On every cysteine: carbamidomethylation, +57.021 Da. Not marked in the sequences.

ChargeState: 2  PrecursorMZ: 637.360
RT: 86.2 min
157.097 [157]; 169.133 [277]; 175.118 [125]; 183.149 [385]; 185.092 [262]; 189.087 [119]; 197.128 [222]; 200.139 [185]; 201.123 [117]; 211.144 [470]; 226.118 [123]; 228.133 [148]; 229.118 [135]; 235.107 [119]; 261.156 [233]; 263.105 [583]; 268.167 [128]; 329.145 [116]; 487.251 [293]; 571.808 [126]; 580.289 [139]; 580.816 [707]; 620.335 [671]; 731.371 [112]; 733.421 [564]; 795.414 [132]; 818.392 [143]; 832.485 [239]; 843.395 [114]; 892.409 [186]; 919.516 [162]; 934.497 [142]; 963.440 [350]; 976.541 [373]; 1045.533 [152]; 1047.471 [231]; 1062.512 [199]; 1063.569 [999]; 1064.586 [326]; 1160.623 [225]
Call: LPSGSVIGTSSLR, probability 99%
Mods: none | Chemical formula: C54H96N16O19 | Monoisotopic mass: 1272.7038 Da | Cleavages seen: 8 of 12 | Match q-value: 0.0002 | Taxon: Aquifex aeolicus | Observed mass: 1272.705 Da | Cleavage: one end was not made by the enzyme | Order not shown by the fragments: G8-L12
Peaks accounted for: 1063.57 = y11, 580.82 = y12++, 620.34 = y6, 733.42 = y7, 211.14 = b2, 183.15 = a2, 976.54 = y10, 185.09 = int PS, 832.49 = y8, 1160.62 = y12, 919.52 = y9, 157.10 = int PS-CO, 571.81 = y12-H2O++, 175.12 = y1, 189.09 = int TS, 201.12 = int SL, 329.15 = int PSGS

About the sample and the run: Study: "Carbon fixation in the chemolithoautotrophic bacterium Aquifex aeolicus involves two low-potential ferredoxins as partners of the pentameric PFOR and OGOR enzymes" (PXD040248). Sample from Aquifex aeolicus. The sample: strain: VF5; material: cells; medium: SME mineral medium with thiosulfate under H2/CO2; time: late exponential phase; extract: total protein extract (5% SDS), S-Trap digestion. Cleavage enzyme: trypsin. Mass spectrometer Q Exactive, fragmentation HCD.